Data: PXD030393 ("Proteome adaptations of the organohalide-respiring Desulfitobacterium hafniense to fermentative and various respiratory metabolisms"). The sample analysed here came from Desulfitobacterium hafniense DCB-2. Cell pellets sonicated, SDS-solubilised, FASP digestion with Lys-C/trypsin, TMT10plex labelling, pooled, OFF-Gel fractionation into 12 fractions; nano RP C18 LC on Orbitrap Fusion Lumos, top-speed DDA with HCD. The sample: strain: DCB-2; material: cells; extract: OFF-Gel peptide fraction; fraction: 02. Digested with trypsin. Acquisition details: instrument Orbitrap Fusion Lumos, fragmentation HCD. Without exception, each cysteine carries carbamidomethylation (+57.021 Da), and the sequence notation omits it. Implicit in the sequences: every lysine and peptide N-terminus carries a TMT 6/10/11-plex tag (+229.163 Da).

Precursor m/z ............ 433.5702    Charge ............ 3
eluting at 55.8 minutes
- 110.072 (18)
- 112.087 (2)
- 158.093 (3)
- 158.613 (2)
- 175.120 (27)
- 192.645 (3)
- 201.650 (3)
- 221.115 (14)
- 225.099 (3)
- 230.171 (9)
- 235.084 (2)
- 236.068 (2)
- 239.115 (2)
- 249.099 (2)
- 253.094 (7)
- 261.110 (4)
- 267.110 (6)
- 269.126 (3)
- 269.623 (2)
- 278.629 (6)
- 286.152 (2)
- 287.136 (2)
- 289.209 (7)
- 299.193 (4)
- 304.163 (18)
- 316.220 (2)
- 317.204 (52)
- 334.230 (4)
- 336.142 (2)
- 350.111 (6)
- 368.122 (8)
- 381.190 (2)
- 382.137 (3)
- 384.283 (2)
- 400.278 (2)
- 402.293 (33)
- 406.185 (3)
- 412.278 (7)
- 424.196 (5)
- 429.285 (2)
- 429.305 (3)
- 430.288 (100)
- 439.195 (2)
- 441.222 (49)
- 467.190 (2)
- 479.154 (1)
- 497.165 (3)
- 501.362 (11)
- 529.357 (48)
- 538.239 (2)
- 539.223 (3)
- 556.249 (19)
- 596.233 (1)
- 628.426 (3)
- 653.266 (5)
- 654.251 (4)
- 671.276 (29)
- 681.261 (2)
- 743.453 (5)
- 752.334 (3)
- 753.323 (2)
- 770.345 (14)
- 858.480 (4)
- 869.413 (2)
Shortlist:
1. SIVVDDHER, very high, 99%
Modifications: only the fixed ones
Calculated monoisotopic mass: 1297.6829 Da
Intensity explained: 91%
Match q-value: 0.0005
Taxon: Desulfitobacterium hafniense
Observed mass: 1297.689 Da
Termini: one end was not made by the enzyme
Residues the ladder does not order: none
Matched peaks:
175.12,y1
304.16,y2
441.22,y3
221.12,y3 2+
556.25,y4
278.63,y4 2+
671.28,y5
336.14,y5 2+
770.35,y6
869.41,y7
317.20,b1
430.29,b2
529.36,b3
628.43,b4
743.45,b5
858.48,b6
158.09,y1-NH3
286.15,y2-H2O
287.14,y2-NH3
424.20,y3-NH3
538.24,y4-H2O
539.22,y4-NH3
269.62,y4-H2O 2+
653.27,y5-H2O
654.25,y5-NH3
752.33,y6-H2O
753.32,y6-NH3
412.28,b2-H2O
289.21,a1
402.29,a2
501.36,a3
225.10,int DH-CO
239.12,int HE-CO
249.10,int HE-H2O
253.09,int DH
267.11,int HE
368.12,int DDH
382.14,int DHE
467.19,int VDDH
497.17,int DDHE
110.07,H immonium
112.09,R-NH3 immonium
230.17,tag ion